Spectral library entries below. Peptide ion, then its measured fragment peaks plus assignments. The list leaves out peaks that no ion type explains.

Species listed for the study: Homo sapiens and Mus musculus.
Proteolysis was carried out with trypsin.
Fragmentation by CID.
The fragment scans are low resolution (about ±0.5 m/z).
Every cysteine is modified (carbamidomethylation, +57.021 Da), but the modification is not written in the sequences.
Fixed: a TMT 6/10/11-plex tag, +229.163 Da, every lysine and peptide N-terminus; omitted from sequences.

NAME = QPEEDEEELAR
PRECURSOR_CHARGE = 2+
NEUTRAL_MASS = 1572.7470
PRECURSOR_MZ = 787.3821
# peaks
1. (330.3,117) [a1]
2. (358.1,409) [b1]
3. (488.1,80) [y4]
4. (584.4,54) [b3]
5. (617.4,120) [y5]
6. (713.3,91) [b4]
7. (714.4,37) [b4 iso1]
8. (728.3,46) [y6-H2O]
9. (746.3,265) [y6]
10. (828.4,366) [b5]
11. (861.5,89) [y7]
12. (957.3,94) [b6]
13. (990.3,77) [y8]
14. (1086.4,119) [b7]
15. (1087.5,37) [b7 iso1]
16. (1215.3,134) [b8]
17. (1216.3,1000) [y10]
18. (1217.4,295) [y10 iso1]
19. (1328.3,141) [b9]
20. (1399.3,100) [b10]
21. (1400.2,42) [b10 iso1]
Est. probability: 99%

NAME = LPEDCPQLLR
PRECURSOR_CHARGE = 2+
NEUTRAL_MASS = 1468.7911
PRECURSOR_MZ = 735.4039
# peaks
1. (315.2,134) [a1]
2. (343.4,369) [b1]
3. (569.3,44) [b3]
4. (626.2,55) [y5]
5. (684.5,874) [b4]
6. (786.6,1000) [y6]
7. (844.2,64) [b5]
8. (901.4,64) [y7]
9. (902.3,27) [y7 iso1]
10. (1069.5,32) [b7]
11. (1127.4,860) [y9]
12. (1128.4,381) [y9 iso1]
13. (1295.5,60) [b9]
14. (1296.4,32) [b9 iso1]
Est. probability: 99%

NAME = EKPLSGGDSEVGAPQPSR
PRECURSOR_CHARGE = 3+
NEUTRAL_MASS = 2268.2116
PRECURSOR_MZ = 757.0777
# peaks
1. (331.2,33) [a1]
2. (359.2,122) [y3 or b1]
3. (464.0,63) [b4++]
4. (507.3,44) [b5++]
5. (584.2,215) [y5]
6. (585.3,87) [y5 iso1]
7. (622.1,1000) [b8++]
8. (712.3,207) [y7]
9. (716.5,90) [b2]
10. (717.6,53) [b2 iso1]
11. (721.3,86) [b10-NH3++ or b10-H2O++]
12. (730.1,512) [b10++]
13. (779.8,187) [b11++]
14. (807.9,112) [b12++]
15. (811.4,137) [y8]
16. (843.3,115) [b13++]
17. (940.5,66) [y9]
18. (956.4,217) [y17++ or b15++]
19. (1027.6,221) [y10]
20. (1028.5,170) [y10 iso1]
21. (1048.4,113) [b17++]
22. (1256.6,36) [y13]
Est. probability: 99%